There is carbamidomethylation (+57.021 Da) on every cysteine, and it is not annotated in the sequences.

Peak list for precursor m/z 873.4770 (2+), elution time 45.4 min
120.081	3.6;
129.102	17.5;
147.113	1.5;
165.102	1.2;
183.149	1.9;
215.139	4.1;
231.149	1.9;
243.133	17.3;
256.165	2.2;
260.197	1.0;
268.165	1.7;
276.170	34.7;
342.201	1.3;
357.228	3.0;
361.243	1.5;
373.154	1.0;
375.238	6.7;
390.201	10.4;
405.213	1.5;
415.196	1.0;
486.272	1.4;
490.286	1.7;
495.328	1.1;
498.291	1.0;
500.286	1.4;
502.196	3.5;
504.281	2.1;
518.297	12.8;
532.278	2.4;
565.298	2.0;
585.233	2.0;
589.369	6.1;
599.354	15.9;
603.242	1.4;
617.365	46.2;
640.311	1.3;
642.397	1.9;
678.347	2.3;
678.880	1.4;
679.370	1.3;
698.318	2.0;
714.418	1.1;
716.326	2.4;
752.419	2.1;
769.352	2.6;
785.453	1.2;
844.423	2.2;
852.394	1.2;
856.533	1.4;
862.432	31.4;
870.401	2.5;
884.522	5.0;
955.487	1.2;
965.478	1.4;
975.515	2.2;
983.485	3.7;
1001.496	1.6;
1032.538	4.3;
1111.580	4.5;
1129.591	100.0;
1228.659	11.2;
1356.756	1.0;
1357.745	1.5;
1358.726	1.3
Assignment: LEFKVPGIPSGMETLK
Confidence: 99%
Alternatives: none close
Organism: Homo sapiens; Residues the ladder does not order: L1-E2, P9-S10, G11-M12
Peak assignments:
y1 +K	147.11
y2 +L	260.20
y3 +T	361.24
y4 +E	490.29
y6 +GM	678.35
y8 +PS	862.43
y9 +I	975.52
y10 +G	1032.54
y11 +P	1129.59
y11++	565.30
y12 +V	1228.66
y13 +K	1356.76
y13++	678.88
y14++ +F	752.42
b2 +LE	243.13
b3 +F	390.20
b4 +K	518.30
b5 +V	617.37
b6 +P	714.42
b8 +GI	884.52
y1-H2O	129.10
y8-H2O	844.42
y11-H2O	1111.58
b4-H2O	500.29
b5-H2O	599.35
a2	215.14
a5	589.37
a8	856.53
internal PGI	268.17
internal FK	276.17
internal PSGM	373.15
internal FKV	375.24
internal EFK	405.21
internal PSGME	502.20
internal EFKV	504.28
internal PSGMET	603.24
Imm-F	120.08

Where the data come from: The analysed material came from Homo sapiens. The fragmentation method was HCD.